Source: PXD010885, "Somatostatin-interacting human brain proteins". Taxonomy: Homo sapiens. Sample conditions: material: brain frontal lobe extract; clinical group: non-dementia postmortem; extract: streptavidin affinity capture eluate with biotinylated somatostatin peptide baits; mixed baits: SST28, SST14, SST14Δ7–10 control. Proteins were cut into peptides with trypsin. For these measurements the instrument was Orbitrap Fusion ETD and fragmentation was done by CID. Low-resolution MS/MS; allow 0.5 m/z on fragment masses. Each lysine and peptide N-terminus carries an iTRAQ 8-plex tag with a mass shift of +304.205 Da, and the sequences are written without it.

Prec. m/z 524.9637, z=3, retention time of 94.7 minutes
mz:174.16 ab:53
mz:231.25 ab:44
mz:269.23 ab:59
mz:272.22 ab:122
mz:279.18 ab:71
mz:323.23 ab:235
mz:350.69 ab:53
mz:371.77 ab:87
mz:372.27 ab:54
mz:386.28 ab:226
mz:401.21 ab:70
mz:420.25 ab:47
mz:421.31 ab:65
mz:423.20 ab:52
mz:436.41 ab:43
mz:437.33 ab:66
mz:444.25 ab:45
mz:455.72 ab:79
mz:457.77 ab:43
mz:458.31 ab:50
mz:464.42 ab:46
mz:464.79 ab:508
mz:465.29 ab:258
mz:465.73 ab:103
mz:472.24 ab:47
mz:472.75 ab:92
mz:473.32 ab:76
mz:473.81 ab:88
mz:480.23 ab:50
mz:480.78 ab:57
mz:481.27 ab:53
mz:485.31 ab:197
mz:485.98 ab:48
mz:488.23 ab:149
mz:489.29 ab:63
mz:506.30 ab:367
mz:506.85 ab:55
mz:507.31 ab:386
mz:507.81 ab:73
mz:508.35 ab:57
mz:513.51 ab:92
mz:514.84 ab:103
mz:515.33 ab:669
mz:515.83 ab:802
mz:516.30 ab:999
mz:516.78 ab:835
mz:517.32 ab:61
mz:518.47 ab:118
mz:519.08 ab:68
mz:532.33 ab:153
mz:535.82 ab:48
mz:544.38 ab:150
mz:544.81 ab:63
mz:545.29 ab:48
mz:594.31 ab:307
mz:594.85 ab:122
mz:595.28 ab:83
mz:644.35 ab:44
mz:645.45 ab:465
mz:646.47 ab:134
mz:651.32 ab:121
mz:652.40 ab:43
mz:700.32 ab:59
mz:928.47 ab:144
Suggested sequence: LNIPMSQVNPR
Estimated confidence: 99%
Calculated monoisotopic mass: 1571.8761 Da; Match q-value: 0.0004; Protein's organism: Homo sapiens; Measured neutral mass: 1571.869 Da
Labelled peaks:
272.22: y2
323.23: b3²⁺
350.69: y6²⁺
371.77: b4²⁺
386.28: y3
437.33: b5²⁺
464.79: y8²⁺
480.78: b6²⁺
485.31: y4
515.33: b2-NH3
532.33: b2
535.82: b7-H2O²⁺
544.81: b7²⁺
594.31: b8²⁺
645.45: b3
646.47: b3 M+1
651.32: b9²⁺
700.32: y6
928.47: y8